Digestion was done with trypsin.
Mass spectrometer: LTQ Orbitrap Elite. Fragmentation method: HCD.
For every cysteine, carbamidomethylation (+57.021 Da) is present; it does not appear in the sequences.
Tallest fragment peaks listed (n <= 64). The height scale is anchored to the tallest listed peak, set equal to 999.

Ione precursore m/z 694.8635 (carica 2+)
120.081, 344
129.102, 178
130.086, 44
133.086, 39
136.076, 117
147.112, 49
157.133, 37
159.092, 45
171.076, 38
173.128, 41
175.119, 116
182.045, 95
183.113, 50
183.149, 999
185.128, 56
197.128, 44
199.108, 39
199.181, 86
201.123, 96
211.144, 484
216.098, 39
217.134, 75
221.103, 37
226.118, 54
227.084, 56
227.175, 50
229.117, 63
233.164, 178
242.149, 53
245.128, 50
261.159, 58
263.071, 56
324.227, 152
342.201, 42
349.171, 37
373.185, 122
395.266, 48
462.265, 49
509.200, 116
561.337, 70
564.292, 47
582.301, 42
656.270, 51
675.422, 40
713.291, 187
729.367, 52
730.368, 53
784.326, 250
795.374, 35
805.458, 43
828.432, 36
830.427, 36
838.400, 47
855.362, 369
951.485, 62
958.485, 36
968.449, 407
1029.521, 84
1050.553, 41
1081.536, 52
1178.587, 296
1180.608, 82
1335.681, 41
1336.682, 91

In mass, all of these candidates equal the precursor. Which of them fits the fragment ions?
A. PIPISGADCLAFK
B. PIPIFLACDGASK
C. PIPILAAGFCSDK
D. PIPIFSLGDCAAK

Option: C; peptide: PIPILAAGFCSDK.

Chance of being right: 99%
Peaks accounted for: y1+ 147.11, y3+ 349.17, y4+ 509.20, y5+ 656.27, y6+ 713.29, y7+ 784.33, y8+ 855.36, y9+ 968.45, y10+ 1081.54, y11+ 1178.59, b2+ 211.14, y1-H2O+ 129.10, y1-NH3+ 130.09, a2+ 183.15, internal LA-CO 157.13, internal LA 185.13, internal IL-CO 199.18, internal IL 227.18, internal IPI 324.23, internal PILA 395.27, immonium F 120.08